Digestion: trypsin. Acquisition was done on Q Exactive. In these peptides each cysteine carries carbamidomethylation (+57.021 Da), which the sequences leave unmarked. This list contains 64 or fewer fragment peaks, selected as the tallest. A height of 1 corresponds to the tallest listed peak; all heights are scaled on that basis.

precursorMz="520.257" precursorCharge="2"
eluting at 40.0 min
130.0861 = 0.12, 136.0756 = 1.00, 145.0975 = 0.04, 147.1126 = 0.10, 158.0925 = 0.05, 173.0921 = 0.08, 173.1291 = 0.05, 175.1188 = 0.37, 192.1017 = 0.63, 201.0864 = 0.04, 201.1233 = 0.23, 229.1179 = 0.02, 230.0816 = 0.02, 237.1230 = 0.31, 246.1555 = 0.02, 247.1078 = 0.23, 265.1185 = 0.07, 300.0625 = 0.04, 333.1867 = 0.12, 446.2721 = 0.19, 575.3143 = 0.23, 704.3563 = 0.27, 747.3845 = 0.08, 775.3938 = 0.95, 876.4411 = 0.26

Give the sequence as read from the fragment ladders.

In neutral form, the 2+ precursor at m/z 520.257 has a mass of 1038.499 Da.

y fragments, read from the C-terminus, starting with one water and one proton (19.018):
y1 175.1188: +156.1010 = R
y2 246.1555: +71.0367 = A
y3 333.1867: +87.0312 = S
y4 446.2721: +113.0854 = L/I
y5 575.3143: +129.0422 = E
y6 704.3563: +129.0420 = possibly E
y7 775.3938: +71.0375 = A
y8 876.4411: +101.0473 = T
Last y ion to MH+: 163.07 = Y

These singly charged ions give only part of the sequence: YTA[129.0420]ELSAR. Leu and Ile weigh the same, so both are written L.

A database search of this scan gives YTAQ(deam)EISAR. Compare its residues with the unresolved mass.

- Q(deam): calculated 129.043, observed 129.0420
Whole peptide: calculated 1038.498 Da, measured 1038.499.

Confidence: high, 99%
Fragment matches: 136.0756 [immonium Y], 775.3938 [y7+], 175.1188 [y1+], 237.1230 [a2+], 704.3563 [y6+], 876.4411 [y8+], 247.1078 [b2-H2O+], 575.3143 [y5+], 201.1233 [IS internal], 446.2721 [y4+], 333.1867 [y3+], 173.0921 [TA internal], 265.1185 [b2+], 158.0925 [y1-NH3+], 173.1291 [IS-CO internal], 145.0975 [TA-CO internal], 201.0864 [AQ(deam) internal], 246.1555 [y2+]